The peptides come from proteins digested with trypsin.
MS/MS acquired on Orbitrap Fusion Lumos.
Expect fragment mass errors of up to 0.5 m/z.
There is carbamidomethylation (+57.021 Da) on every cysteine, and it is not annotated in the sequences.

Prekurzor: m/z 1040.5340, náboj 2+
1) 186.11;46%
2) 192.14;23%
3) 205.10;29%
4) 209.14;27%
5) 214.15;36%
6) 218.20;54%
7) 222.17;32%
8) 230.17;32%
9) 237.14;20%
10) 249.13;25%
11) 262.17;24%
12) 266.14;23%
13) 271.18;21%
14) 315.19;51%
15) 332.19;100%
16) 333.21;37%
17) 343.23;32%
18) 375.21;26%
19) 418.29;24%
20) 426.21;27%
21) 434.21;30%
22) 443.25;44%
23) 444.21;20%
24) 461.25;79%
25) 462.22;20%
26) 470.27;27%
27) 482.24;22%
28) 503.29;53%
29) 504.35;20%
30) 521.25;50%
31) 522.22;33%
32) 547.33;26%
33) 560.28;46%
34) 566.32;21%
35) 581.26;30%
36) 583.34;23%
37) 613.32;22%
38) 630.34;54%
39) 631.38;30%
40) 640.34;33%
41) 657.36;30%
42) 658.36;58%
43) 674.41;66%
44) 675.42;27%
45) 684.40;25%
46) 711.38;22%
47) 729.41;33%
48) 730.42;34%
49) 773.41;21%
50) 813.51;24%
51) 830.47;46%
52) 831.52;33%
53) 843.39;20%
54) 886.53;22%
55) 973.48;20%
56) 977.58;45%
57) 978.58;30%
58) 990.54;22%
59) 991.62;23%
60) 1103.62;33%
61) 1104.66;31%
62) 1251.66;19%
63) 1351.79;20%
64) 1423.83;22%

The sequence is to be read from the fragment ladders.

Since the precursor at m/z 1040.5340 has charge 2+, its neutral mass is 2079.053 Da.

The y-ion series, read from the C-terminus, with a start of 19.018 (water plus a proton):
y2 218.20: +199.18 = a gap, perhaps A + K/Q
y3 332.19: +113.99 = N
y4 461.25: +129.06 = E
y5 560.28: +99.03 = V
y6 674.41: +114.13 = N
y7 773.41: +99.00 = V
y8 830.47: +57.06 = G
y9 977.58: +147.11 = F
y? 1351.79: +374.21 = unidentified residues
Remainder from the last y ion to MH+: 728.27 = unidentified residues

b ladder (N-terminus first), start = proton (1.007):
b? 521.25: +520.24 = unidentified residues
b? 658.36: +137.11 = H
b? 729.41: +71.05 = A
b? 843.39: +113.98 = N
b? 990.54: +147.15 = F
b? 1103.62: +113.08 = L/I

The steps fix <gap 520.24>HANFLFGVNVEN<gap 199.18>, where a mass stands for residues that they leave open. Leu and Ile weigh the same, so both are written L.

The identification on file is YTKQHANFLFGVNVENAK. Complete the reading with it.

520.24: YTKQ, 520.265 by calculation
199.18: AK, 199.132 by calculation
Calculated mass 2079.054 Da; observed 2079.053 Da.

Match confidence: 0.99
Annotated peaks: {"y3": 332.19, "y4": 461.25, "y6": 674.41, "b5": 658.36, "y2": 218.20, "a5": 630.34, "b4-H2O": 503.29, "b4": 521.25, "y5": 560.28, "y8": 830.47, "y9": 977.58, "b5-H2O": 640.34, "b9": 1103.62, "b6": 729.41, "y9 M+1": 978.58, "y6-NH3": 657.36, "y6 M+1": 675.42, "b3-H2O": 375.21, "y8-NH3": 813.51, "b6-H2O": 711.38, "b8": 990.54, "y7": 773.41, "b7": 843.39, "a2": 237.14, "y12": 1351.79, "y4 M+1": 462.22, "b8-NH3": 973.48}